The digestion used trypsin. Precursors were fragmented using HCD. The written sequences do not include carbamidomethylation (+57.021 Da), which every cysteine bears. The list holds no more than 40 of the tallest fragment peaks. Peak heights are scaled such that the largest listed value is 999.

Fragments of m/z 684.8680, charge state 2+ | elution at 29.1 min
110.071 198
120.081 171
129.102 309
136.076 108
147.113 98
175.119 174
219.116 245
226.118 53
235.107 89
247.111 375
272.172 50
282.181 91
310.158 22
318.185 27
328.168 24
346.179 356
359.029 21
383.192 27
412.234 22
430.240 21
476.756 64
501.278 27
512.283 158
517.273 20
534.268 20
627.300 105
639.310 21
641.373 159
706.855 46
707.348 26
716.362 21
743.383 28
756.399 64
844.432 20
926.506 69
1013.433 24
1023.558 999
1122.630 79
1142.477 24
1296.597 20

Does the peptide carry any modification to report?
Yes, namely oxidation on M1.

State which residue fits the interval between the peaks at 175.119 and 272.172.
The match is proline (P): gap 97.053, residue mass 97.053.

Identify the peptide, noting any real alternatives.
M(ox)VVPGLDGAQIPR (0.99)

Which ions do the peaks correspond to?
1023.558 (y10), 247.111 (b2), 346.179 (b3), 219.116 (a2), 175.119 (y1), 641.373 (y6), 512.283 (y10++), 282.181 (b3-CH4SO), 1122.630 (y11), 926.506 (y9), 756.399 (y7), 272.172 (y2), 383.192 (int(PGLD)), 318.185 (a3), 328.168 (b3-H2O)